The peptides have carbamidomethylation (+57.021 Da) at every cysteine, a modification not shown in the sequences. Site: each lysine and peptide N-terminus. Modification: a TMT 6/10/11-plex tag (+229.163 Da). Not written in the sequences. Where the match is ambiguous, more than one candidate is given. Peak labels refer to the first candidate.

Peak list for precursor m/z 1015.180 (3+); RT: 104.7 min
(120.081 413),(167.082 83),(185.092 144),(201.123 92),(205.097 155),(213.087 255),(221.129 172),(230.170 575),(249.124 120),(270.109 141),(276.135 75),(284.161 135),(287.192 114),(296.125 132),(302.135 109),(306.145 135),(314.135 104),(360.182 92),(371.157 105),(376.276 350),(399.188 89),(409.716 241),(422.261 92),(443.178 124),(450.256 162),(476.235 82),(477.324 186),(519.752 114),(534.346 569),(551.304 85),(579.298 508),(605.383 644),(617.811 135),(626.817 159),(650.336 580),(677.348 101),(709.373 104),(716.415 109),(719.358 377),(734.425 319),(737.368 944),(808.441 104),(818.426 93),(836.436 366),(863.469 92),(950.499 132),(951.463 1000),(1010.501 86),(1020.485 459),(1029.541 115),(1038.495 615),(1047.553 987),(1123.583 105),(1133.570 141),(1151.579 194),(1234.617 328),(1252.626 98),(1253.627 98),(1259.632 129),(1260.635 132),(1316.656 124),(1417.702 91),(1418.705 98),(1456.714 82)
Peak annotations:
951.463 → b7
1047.553 → y8
737.368 → b5
605.383 → y4
1038.495 → b8
650.336 → b4
230.170 → tag ion
534.346 → y3
579.298 → b3
1020.485 → b8-H2O
120.081 → Imm-F
719.358 → b5-H2O
836.436 → b6
376.276 → y1
1234.617 → b10-H2O
734.425 → y5
213.087 → int PD
1151.579 → b9
477.324 → y2
221.129 → int TF-CO
450.256 → b2
205.097 → int FG
185.092 → int PS
270.109 → int GPD
1133.570 → b9-H2O
306.145 → int TFG
950.499 → y7
1260.635 → y10 isotope
296.125 → int PSE-H2O
1259.632 → y10
1316.656 → y11
443.178 → int PSEE
249.124 → int TF
1029.541 → y8-H2O
287.192 → b1
302.135 → int SVD
716.415 → y5-H2O
371.157 → int TGPD
1123.583 → a9
808.441 → a6
314.135 → int PSE
709.373 → a5
1418.705 → y12 isotope
1253.627 → b10 isotope
1252.626 → b10
818.426 → b6-H2O
201.123 → int SL
863.469 → y6
422.261 → a2
1417.702 → y12
1010.501 → a8
551.304 → a3
167.082 → int PS-H2O
1456.714 → b12
276.135 → int FGA
ID: GYEASVDSLTFGAVTGPDPSEEAGTK - high, 99%
Monoisotopic mass: 3042.5075 Da
Protein: Protein-glutamine gamma-glutamyltransferase 2 (Tgm2, P21981)
Protein's organism: Mus musculus
Neutral mass: 3042.518 Da
Order not fixed by the main ion series: F11-G12, A13-V14, P17-D18

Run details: Species: Mus musculus. The peptides come from proteins digested with trypsin. Mass spectrometer used: Orbitrap Fusion Lumos.